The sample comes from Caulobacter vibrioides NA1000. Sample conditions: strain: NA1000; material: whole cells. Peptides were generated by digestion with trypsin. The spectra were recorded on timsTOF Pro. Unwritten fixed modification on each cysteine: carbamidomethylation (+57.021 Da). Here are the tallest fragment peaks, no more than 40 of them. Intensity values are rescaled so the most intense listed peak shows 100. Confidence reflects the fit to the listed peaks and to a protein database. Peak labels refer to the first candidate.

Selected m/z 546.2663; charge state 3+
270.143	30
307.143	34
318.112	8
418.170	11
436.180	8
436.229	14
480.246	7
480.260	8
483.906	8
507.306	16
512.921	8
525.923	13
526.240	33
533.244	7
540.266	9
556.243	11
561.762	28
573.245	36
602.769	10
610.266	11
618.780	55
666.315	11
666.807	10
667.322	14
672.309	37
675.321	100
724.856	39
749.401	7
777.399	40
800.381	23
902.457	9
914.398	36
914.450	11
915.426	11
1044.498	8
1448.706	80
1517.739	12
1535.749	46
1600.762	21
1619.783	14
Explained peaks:
  307.143 y2
  573.245 y4
  672.309 y5
  526.240 y8^2
  561.762 y9^2
  618.780 y10^2
  675.321 y11^2
  1448.706 y12
  724.856 y12^2
  1535.749 y13
  418.170 y3-H2O
  610.266 y10-NH3^2
  666.315 y11-H2O^2
  666.807 y11-NH3^2
  1517.739 y13-H2O
  270.143 b3-H2O
  540.266 parent-H2O^3
  436.229 internal LNAH
Interpretation: TSVLNAHNQVHECK [99%]
Monoisotopic mass: 1635.7787 Da
Precursor error: -1.0 ppm
Cleavages seen: 9 of 13
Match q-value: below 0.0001
Protein: BetA-family choline dehydrogenase (CCNA_01706, A0A0H3C822)
Location: 524-537
Species: Caulobacter vibrioides
Neutral mass: 1635.777 Da
Stretches of unproven order: H7-Q9, H11-E12, C13-K14